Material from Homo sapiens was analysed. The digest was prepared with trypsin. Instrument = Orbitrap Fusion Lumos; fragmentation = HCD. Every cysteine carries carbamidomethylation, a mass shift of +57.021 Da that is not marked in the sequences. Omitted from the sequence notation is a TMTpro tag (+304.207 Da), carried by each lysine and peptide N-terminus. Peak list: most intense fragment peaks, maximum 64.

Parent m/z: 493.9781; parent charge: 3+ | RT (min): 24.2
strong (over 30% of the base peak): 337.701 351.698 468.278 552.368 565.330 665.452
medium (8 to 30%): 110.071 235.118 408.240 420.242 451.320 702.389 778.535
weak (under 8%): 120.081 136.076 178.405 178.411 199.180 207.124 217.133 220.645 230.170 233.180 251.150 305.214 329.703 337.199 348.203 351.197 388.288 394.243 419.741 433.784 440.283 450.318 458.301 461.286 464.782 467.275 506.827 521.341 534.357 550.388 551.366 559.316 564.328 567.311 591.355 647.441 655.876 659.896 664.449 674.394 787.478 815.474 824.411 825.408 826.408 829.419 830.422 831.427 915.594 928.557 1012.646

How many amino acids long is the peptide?
A total of 7 residues.

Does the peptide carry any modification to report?
None.

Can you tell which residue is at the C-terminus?
K (lysine).

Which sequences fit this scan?
YPHLITK (confidence 99%)

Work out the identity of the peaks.
imm. H: 110.07
imm. Y: 136.08
int PH-CO: 207.12
int PH: 235.12
int HL: 251.15
cleaved tag: 305.21
int PHL: 348.20
b3^2: 351.70
b4^2: 408.24
a1: 440.28
y1: 451.32
y5^2: 458.30
int PHLI: 461.29
b5^2: 464.78
b1: 468.28
y6^2: 506.83
y2-H2O: 534.36
y2: 552.37
b2: 565.33
y3-H2O: 647.44
y3: 665.45
a3: 674.39
b3: 702.39
y4: 778.54
a4: 787.48
b4: 815.47
y5: 915.59
b5: 928.56
y6: 1012.65